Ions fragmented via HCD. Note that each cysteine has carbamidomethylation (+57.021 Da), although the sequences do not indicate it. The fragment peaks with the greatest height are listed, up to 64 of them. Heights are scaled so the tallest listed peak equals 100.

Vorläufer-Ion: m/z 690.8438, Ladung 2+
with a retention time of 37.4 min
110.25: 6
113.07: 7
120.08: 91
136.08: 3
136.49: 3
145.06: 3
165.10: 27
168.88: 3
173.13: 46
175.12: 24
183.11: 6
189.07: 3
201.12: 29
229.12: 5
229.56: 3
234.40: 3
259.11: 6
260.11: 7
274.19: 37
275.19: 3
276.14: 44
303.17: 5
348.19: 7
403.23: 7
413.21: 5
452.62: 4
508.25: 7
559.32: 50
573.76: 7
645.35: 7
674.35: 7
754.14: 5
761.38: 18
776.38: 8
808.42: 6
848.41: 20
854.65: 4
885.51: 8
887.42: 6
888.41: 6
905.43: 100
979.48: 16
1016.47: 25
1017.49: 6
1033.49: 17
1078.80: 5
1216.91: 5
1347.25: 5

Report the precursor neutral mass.
Neutral mass = 2 × (m/z − 1.00728) = 1379.673 Da.

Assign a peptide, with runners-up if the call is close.
SLFQGSSDGVEVR
Conf.: 99%
Competing matches: nothing close

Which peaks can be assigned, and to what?
175.12 is y1, 274.19 is y2, 403.23 is y3, 559.32 is y5, 674.35 is y6, 761.38 is y7, 848.41 is y8, 905.43 is y9, 1033.49 is y10, 201.12 is b2, 348.19 is b3, 887.42 is y9-H2O, 888.41 is y9-NH3, 1016.47 is y10-NH3, 508.25 is y10-H2O^2+, 183.11 is b2-H2O, 173.13 is a2, 145.06 is GS internal, 229.12 is VE internal, 276.14 is FQ internal, 120.08 is F immonium

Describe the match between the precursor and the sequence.
The calculated value is m/z 690.8413, and the resulting error is +3.6 ppm.